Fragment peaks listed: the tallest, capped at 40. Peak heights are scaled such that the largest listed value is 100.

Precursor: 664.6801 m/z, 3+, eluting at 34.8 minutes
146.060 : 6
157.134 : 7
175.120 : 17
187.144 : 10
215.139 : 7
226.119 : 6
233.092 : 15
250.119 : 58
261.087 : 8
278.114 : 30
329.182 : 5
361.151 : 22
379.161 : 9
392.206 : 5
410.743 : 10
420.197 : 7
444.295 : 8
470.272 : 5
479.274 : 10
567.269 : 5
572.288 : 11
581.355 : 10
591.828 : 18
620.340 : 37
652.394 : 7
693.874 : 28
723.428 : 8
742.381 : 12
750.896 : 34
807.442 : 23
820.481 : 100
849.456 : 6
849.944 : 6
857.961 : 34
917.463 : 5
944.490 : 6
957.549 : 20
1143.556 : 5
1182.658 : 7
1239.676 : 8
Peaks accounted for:
ion	m/z
y1	175.120
y4	444.295
y5	581.355
y6	652.394
y7	723.428
y8	820.481
y8^2	410.743
y9	957.549
y9^2	479.274
y11	1182.658
y11^2	591.828
y12	1239.676
y12^2	620.340
y13^2	693.874
y14^2	750.896
y15^2	807.442
y16^2	857.961
b2	278.114
b3	379.161
y14-NH3^2	742.381
y16-NH3^2	849.456
b2-NH3	261.087
b3-H2O	361.151
a2	250.119
int TL-CO	187.144
int TL	215.139
int PQ	226.119
int TLN	329.182
Proposed sequence: NYTLNFGPQHPAAHGVLR
Estimated probability: 99%
Could also be: none
Molecular formula: C90H134N28O24
Calculated monoisotopic mass: 1991.0126 Da
Precursor error: +3.0 ppm
Intensity explained: 87%
Backbone bonds with an ion: 13 of 17
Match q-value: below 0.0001
Precursor neutral mass: 1991.018 Da
Residues the ladder does not order: N1-Y2, P8-Q9, G15-L17

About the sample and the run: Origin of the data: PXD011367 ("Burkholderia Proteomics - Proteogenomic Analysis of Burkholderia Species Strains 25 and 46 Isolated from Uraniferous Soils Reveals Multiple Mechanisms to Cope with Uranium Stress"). The sample was prepared from Burkholderia sp. H5.7(2011). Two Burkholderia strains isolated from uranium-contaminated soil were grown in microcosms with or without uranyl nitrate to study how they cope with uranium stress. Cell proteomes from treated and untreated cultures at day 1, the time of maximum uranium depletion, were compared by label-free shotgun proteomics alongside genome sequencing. Sample details: strain: SRS-46; genome: SAMN08567954; material: cells; treatment: untreated (no uranium); dose: 0 µM uranium; time: 1 day; medium: 4 M medium with 0.04% yeast extract. Digestion was done with trypsin. The instrument in this experiment was Q Exactive.